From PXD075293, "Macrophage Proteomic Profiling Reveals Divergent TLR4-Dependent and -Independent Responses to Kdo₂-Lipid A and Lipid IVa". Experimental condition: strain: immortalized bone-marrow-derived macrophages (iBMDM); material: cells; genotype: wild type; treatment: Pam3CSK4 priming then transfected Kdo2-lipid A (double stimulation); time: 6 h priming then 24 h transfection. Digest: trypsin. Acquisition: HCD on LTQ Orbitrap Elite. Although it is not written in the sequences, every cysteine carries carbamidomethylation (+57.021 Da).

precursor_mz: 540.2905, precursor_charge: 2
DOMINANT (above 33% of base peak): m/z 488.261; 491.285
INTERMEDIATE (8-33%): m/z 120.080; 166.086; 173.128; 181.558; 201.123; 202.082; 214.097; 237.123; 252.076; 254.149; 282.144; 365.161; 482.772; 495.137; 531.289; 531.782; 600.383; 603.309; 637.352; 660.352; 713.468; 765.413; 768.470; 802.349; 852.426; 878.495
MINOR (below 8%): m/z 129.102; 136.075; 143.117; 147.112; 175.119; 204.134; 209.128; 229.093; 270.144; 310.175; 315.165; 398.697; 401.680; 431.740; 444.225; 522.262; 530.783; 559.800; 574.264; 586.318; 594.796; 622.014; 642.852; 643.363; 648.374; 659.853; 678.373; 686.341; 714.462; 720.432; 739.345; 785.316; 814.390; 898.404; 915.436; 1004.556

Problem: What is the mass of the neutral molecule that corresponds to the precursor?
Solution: 1078.566 Da. Working: subtract the proton mass 1.00728 from the m/z, then multiply by 2.

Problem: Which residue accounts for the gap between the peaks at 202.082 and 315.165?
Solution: The spacing of 113.083 matches leucine or isoleucine (L/I), whose residue mass is 113.084.

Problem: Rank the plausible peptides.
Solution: SNLQDLVYK
Est. probability: 98%

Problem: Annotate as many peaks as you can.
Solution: 129.102 y1-H2O+, 136.075 immonium Y, 147.112 y1+, 202.082 b2+, 310.175 y2+, 315.165 b3+, 488.261 y8-NH3++, 637.352 y5+, 765.413 y6+, 878.495 y7+

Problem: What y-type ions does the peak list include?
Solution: y1, y2, y5, y6 and y7.